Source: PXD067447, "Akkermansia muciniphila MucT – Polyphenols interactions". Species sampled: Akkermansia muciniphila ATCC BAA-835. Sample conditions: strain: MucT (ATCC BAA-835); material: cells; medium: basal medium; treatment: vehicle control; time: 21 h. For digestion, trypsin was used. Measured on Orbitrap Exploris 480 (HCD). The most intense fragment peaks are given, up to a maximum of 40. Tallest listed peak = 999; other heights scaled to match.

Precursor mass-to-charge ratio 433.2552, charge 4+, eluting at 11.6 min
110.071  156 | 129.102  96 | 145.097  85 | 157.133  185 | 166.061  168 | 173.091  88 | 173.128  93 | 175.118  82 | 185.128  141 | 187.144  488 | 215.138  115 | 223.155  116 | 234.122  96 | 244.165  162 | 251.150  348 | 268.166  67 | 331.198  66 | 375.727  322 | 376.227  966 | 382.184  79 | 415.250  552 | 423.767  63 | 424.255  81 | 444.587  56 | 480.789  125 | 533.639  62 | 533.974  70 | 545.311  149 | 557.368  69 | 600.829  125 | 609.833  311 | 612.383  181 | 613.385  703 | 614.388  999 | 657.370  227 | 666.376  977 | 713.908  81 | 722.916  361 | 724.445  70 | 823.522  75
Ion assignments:
244.165 → y2
331.198 → y3
724.445 → y6
823.522 → y7
480.789 → y8++
545.311 → y9++
609.833 → y10++
666.376 → y11++
444.587 → y11+++
722.916 → y12++
185.128 → b2
129.102 → y1-H2O
600.829 → y10-H2O++
657.370 → y11-H2O++
713.908 → y12-H2O++
268.166 → b3-H2O
157.133 → a2
110.071 → imm(H)
ID: IATLLEEHVKKHSPK (99%)
Modified residues: none | Formula: C78H132N22O22 | Monoisotopic mass: 1728.9887 Da | Precursor mass error: +1.8 ppm | Bond coverage: 10 of 14 | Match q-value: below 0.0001 | Source protein: Peptidase M20 (Amuc_1759, B2UMM1) | Position in protein: 346-360 | Measured neutral mass: 1728.992 Da